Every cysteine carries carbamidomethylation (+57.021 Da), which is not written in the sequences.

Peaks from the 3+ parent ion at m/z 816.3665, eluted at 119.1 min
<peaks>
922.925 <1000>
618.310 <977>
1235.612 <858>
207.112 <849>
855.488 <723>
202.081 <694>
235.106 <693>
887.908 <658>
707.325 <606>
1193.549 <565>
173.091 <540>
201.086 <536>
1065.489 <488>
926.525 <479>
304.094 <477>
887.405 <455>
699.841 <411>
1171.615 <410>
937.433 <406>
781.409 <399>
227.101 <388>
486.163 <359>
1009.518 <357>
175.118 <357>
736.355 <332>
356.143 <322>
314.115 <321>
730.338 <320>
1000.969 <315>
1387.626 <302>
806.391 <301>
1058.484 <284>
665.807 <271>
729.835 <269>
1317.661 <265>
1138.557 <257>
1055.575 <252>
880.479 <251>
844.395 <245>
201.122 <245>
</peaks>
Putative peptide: EAMDGVASLDAGHQQMVSMWQR (prob. 0.99)
Modifications: none
Molecular formula: C101H159N31O34S3
Theoretical neutral mass: 2446.0828 Da
Mass error: -2.1 ppm
Matched intensity: 50%
Bond coverage: 14 of 21
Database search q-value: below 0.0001
Protein match: Plectin b (LOC115567390, A0A671WSJ2)
Residues: 899-920
Neutral mass: 2446.078 Da
Order not shown by the fragments: E1-A2, G5-V6, S8-D10, S18-Q21
Peaks accounted for: y(1)+ 175.118; y(5)+ 707.325; y(6)+ 806.391; y(7)+ 937.433; y(8)+ 1065.489; y(9)+ 1193.549; y(10)++ 665.807; y(11)+ 1387.626; y(12)++ 729.835; y(15)++ 887.405; y(16)++ 922.925; y(18)++ 1000.969; y(19)++ 1058.484; b(2)+ 201.086; b(3)-H2O+ 314.115; b(5)-H2O+ 486.163; a(2)+ 173.091; internal-SL 201.122; internal-MDG 304.094; y(12)++ isotope 730.338; y(15)++ isotope 887.908

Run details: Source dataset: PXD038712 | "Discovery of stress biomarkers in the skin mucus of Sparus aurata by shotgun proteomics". Taxon: Sparus aurata. The sample: material: skin mucus; treatment: hypoxia. Digestion protease: trypsin. The instrument used was Q Exactive.